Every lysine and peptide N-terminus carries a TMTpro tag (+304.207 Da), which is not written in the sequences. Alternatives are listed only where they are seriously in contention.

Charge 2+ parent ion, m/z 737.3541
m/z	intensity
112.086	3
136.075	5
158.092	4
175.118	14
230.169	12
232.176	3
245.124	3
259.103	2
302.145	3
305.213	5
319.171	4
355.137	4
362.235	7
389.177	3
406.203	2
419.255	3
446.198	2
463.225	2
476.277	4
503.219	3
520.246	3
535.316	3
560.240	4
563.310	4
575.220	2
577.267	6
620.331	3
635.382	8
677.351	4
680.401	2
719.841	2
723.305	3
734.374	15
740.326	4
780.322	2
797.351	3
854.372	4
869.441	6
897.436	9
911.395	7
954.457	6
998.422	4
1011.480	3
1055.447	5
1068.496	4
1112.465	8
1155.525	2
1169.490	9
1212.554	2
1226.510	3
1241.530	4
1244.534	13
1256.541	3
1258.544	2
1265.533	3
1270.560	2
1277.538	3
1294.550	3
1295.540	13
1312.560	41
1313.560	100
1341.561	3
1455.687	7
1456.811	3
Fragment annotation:
175.118	y1 +R
319.171	y3 +GS
406.203	y4 +S
463.225	y5 +G
520.246	y6 +G
577.267	y7 +G
740.326	y8 +Y
797.351	y9 +G
854.372	y10 +G
911.395	y11 +G
998.422	y12 +S
1055.447	y13 +G
1112.465	y14 +G
362.235	b1 +G
419.255	b2 +G
476.277	b3 +G
563.310	b4 +S
620.331	b5 +G
677.351	b6 +G
734.374	b7 +G
897.436	b8 +Y
954.457	b9 +G
1011.480	b10 +G
1068.496	b11 +G
1155.525	b12 +S
1212.554	b13 +G
158.092	y1-17
245.124	y2-17
302.145	y3-17
389.177	y4-17
446.198	y5-17
503.219	y6-17
560.240	y7-17
723.305	y8-17
780.322	y9-17
535.316	a4
869.441	a8
259.103	int. GGSG
112.086	imm. R-17
136.075	imm. Y
305.213	whole tag
Peptide: GGGSGGGYGGGSGSR (very high, 99%)
Mods: only the fixed ones
Molecular formula: C52[13C]7H93N19[15N]2O23
Backbone bonds with an ion: 14 of 14
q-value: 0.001
Organism: Homo sapiens
Precursor neutral mass: 1472.694 Da
Cleavage: one end was not made by the enzyme
Residues whose order the peaks leave open: none

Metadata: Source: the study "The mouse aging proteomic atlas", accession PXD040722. Organism(s): Mus musculus. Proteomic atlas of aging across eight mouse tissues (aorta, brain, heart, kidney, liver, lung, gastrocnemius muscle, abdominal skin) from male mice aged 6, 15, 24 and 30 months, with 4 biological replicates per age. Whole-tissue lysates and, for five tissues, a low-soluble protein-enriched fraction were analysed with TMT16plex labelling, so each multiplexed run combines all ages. Recorded for this sample: strain: C57BL/6J; genotype: wild type; mixed in run: ages 6, 15, 24 and 30 months. Enzymatic digestion was performed using trypsin. MS instrument: Orbitrap Fusion Lumos.